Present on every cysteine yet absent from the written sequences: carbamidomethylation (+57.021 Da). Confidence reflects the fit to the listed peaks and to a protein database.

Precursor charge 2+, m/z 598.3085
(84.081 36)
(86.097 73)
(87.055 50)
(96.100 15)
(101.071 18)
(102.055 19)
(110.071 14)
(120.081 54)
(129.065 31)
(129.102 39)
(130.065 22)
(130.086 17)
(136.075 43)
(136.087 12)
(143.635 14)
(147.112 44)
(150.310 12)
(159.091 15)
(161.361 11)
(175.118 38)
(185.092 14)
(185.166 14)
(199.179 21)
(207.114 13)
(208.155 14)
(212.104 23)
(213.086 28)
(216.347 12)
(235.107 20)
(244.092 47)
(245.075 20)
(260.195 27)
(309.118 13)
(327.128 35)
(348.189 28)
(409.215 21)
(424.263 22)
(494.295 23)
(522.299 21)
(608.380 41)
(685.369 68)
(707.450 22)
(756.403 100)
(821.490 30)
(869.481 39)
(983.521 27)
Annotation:
ion	m/z
y(1)	175.12
y(3)	409.22
y(4)	522.30
y(5)	685.37
y(6)	756.40
y(7)	869.48
y(8)	983.52
b(2)	213.09
b(3)	327.13
b(3)-H2O	309.12
a(2)	185.09
internal LAY	348.19
imm(L/I)	86.10
imm(N)	87.06
imm(Y)	136.08
Potential peptides: {"DPNLAYIAYR": 0.99}
Modified residues: none
Calculated mass: 1194.6033 Da
Share of listed intensity explained: 45%
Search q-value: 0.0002
Protein match: Clathrin heavy chain (ASPBRDRAFT_75887, A0A1L9UI58)
Residues: 918-927
Protein's organism: Aspergillus brasiliensis
Order not shown by the fragments: D1-P2, A8-Y9

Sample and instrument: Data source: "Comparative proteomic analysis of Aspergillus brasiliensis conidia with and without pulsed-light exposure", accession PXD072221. Sample origin: Aspergillus brasiliensis CBS 101740. The sample: strain: CBS 101740; material: conidia; treatment: untreated control; dose: 0 J/cm2. Enzyme used for proteolysis: trypsin. Which instrument? Q Exactive HF.